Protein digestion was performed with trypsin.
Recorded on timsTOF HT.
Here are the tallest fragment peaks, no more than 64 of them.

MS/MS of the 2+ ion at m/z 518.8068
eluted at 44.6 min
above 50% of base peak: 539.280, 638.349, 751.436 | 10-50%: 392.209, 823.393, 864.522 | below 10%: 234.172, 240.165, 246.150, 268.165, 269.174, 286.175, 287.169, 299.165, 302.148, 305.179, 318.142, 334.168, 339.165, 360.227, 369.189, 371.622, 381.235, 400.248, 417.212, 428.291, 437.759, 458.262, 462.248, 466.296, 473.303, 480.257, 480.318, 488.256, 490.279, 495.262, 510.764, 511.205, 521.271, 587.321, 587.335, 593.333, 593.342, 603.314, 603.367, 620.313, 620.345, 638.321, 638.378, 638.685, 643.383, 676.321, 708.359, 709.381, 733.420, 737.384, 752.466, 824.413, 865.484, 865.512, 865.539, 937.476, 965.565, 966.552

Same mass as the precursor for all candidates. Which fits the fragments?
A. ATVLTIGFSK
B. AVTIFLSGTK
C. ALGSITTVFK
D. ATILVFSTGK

ATILVFSTGK, choice D. Counting the matched b and y ions gives 2 for A, 3 for B, 1 for C and 8 for D.

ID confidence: firm
Ions assigned: 268.165 -> b3-H2O+ | 286.175 -> b3+ | 287.169 -> y3-H2O+ | 305.179 -> y3+ | 360.227 -> LVF internal | 392.209 -> y4+ | 480.318 -> b5-H2O+ | 521.271 -> y5-H2O+ | 539.280 -> y5+ | 620.345 -> y6-H2O+ | 638.349 -> y6+ | 733.420 -> y7-H2O+ | 751.436 -> y7+ | 864.522 -> y8+ | 965.565 -> y9+